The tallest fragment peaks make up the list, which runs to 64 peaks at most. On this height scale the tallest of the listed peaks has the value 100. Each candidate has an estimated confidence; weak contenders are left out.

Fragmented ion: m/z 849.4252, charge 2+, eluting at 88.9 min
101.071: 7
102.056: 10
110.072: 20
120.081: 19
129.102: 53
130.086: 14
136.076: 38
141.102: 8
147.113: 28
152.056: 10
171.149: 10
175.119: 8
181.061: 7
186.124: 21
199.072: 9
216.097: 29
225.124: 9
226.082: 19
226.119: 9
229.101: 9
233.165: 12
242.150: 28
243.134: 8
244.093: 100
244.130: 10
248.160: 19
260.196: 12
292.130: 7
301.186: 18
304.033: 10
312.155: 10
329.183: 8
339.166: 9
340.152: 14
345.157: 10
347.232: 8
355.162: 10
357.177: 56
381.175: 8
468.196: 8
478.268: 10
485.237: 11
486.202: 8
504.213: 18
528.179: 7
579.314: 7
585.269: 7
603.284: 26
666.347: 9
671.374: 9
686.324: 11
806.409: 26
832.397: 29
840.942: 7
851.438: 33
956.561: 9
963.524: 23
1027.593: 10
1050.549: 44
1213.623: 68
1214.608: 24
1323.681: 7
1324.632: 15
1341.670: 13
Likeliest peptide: NELQYSLPSSTMVTK
Match probability: 0.99
Formula: C73H120N18O26S | Error: +1.0 ppm | Protein match: 4-hydroxy-tetrahydrodipicolinate reductase (dapB, A0AAI8MNQ4) | Residues: 36-50 | Taxon: Helicobacter cinaedi | Measured neutral mass: 1696.836 Da
Peak identities:
147.113	y1
248.160	y2
347.232	y3
478.268	y4
579.314	y5
666.347	y6
963.524	y9
1050.549	y10
1213.623	y11
1341.670	y12
244.093	b2
357.177	b3
485.237	b4
129.102	y1-H2O
130.086	y1-NH3
1324.632	y12-NH3
226.082	b2-H2O
339.166	b3-H2O
340.152	b3-NH3
216.097	a2
329.183	a3
225.124	int(EL-H2O)
242.150	int(LQ)
243.134	int(EL)
292.130	int(QY)
504.213	int(PSSTM)
603.284	int(PSSTMV)
101.071	immonium Q
102.056	immonium E
136.076	immonium Y

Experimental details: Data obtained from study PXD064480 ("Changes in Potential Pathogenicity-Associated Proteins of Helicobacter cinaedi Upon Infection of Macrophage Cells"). The sample material stems from Helicobacter cinaedi CCUG 18818 = ATCC BAA-847. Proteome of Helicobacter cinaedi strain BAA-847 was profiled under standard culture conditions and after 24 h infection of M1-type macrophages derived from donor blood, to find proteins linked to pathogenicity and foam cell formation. Sample conditions: strain: ATCC BAA-847. Digestion enzyme: trypsin. Note that the instrument was Q Exactive HF.